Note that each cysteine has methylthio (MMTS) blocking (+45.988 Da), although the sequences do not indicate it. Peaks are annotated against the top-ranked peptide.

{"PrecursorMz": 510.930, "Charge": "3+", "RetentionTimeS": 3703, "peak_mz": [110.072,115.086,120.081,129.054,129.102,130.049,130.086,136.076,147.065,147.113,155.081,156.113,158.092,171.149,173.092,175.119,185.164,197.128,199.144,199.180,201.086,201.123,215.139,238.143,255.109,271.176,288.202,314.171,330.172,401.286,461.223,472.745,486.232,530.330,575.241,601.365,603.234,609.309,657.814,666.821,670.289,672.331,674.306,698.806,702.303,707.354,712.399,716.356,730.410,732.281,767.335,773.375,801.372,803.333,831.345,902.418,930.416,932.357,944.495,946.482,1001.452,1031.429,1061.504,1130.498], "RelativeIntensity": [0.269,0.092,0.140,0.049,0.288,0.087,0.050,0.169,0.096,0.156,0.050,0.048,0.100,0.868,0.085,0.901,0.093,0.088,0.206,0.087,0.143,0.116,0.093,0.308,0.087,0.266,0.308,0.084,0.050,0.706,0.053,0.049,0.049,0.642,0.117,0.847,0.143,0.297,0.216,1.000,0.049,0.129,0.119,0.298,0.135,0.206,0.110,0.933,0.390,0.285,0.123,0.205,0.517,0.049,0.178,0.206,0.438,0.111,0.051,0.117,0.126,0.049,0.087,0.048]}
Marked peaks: {"666.821": "y11++", "716.356": "y12++", "175.119": "y1", "171.149": "a2", "601.365": "y5", "401.286": "y3", "530.330": "y4", "801.372": "b7", "930.416": "b8", "730.410": "y6", "288.202": "y2", "609.309": "y10++", "271.176": "y2-NH3", "657.814": "y11-H2O++", "199.144": "b2", "707.354": "y12-H2O++", "902.418": "a8", "773.375": "a7", "201.086": "internal EA", "672.331": "b6", "1001.452": "b9", "946.482": "y8", "712.399": "y6-H2O", "158.092": "y1-NH3", "1061.504": "y9", "173.092": "internal EA-CO", "314.171": "b3", "486.232": "internal VDRD", "1130.498": "b10"}
Shortlist:
#1 VVDRDSEEAEIIR, firm
Modified residues: none
Matched intensity: 71%
Bond coverage: 12 of 12
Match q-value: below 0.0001
From protein: Poly [ADP-ribose] polymerase 1 (PARP1, P09874)
Location: 803-815
Precursor neutral mass: 1529.768 Da
Order not fixed by the main ion series: none

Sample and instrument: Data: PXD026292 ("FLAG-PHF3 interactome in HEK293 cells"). The sample derives from Homo sapiens. Sample details: strain: HEK293T; material: cells (anti-FLAG immunoprecipitate); treatment: empty vector control; time: 48 h after transfection; extract: glycine eluate, trypsin digest. The peptides result from digestion with trypsin. Instrument: Q Exactive, HCD.